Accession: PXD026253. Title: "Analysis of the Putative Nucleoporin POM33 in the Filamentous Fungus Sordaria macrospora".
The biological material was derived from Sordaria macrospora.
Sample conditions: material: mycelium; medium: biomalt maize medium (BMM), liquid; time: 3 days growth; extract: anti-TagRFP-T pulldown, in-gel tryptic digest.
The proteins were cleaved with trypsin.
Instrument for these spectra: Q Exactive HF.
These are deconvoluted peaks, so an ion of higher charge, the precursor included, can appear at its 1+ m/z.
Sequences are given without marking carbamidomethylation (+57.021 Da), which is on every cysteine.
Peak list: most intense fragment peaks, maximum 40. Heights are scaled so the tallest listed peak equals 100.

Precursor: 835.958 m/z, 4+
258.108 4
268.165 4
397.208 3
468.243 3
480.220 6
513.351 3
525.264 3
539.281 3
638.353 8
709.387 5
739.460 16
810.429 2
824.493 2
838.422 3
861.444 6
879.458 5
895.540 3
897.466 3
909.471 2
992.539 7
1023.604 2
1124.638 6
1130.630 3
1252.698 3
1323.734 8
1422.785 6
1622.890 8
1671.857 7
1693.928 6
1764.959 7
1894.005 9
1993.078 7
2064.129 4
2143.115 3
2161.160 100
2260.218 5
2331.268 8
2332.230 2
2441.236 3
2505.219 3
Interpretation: AADPVALATSIAVPAVEAAAEVAQTQGVPEPLKR (99%)
Mods: none | Chemical formula: C147H246N40O48 | Species: Sordaria macrospora | Residues whose order the peaks leave open: A1-D3, P4-A6, A20-E21, G27-V28, P29-E30, P31-R34
Labelled peaks:
mz,ion
258.108,b3
268.165,int PVA
397.208,int PAVE
468.243,int PAVEA
513.351,y4
525.264,b6
539.281,int PAVEAA
638.353,b7
709.387,b8
739.460,y6
810.429,b9
879.458,b10-18
895.540,y8
897.466,b10
992.539,b11-18
1023.604,y9
1124.638,y10
1130.630,y22(2+)
1252.698,y11
1323.734,y12
1422.785,y13
1622.890,y15
1693.928,y16
1764.959,y17
1894.005,y18
1993.078,y19
2064.129,y20
2143.115,y21-18
2161.160,y21
2260.218,y22
2331.268,y23